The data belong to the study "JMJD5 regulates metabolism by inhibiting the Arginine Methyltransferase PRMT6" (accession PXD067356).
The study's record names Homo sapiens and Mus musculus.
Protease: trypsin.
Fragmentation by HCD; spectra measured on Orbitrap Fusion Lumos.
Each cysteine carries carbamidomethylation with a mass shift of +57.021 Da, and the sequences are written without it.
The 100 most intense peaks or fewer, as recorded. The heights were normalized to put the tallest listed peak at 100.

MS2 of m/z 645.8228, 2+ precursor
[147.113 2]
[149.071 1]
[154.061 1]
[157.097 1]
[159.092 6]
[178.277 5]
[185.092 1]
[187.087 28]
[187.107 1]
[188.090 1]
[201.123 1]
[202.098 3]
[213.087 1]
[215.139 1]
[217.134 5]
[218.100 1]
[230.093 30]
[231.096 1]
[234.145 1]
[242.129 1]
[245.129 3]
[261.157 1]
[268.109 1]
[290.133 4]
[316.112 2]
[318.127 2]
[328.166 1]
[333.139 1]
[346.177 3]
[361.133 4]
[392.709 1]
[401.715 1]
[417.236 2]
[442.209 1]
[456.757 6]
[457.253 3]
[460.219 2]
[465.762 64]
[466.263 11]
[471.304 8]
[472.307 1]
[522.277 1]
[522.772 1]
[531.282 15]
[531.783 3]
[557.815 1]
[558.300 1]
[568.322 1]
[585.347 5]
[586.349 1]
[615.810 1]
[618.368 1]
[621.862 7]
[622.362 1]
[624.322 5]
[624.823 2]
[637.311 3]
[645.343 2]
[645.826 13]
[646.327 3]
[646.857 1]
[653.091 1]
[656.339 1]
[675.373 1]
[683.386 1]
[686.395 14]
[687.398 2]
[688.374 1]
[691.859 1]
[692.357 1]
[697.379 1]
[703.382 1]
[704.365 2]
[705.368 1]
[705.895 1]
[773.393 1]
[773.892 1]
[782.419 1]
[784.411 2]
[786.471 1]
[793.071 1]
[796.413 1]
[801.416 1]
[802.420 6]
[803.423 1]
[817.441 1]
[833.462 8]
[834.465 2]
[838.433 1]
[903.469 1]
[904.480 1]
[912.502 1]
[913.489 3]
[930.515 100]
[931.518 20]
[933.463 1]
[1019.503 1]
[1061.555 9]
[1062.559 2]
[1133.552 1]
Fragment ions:
- y1 +K, 147.113
- y4 +PAR, 471.304
- y5 +N, 585.347
- y6 +T, 686.395
- y7 +F, 833.462
- y7++, 417.236
- y8 +P, 930.515
- y8++, 465.762
- y9 +M, 1061.555
- y9++, 531.282
- b1 +[Carbamyl]-W, 230.093
- b2 +M, 361.133
- y5-NH3, 568.322
- y8-H2O, 912.502
- y8-NH3, 913.489
- y8-H2O++, 456.757
- y9-H2O++, 522.277
- y9-NH3++, 522.772
- a1, 202.098
- a2, 333.139
- prec-NH3++, 637.311
- prec++, 645.826
- PF-CO internal, 217.134
- PF internal, 245.129
- PFT-H2O internal, 328.166
- PFT internal, 346.177
- PFTN internal, 460.219
- W immonium, 159.092
- b1 isotope, 231.096
- y8++ isotope, 466.263
- y4 isotope, 472.307
- y9++ isotope, 531.783
- y5 isotope, 586.349
- prec++ isotope, 646.327
- y6 isotope, 687.398
- y7 isotope, 834.465
- y8 isotope, 931.518
- y9 isotope, 1062.559
Plausible peptides:
* [Carbamyl]-WMPFTNPARK (80%)
Precursor neutral mass: 1289.631 Da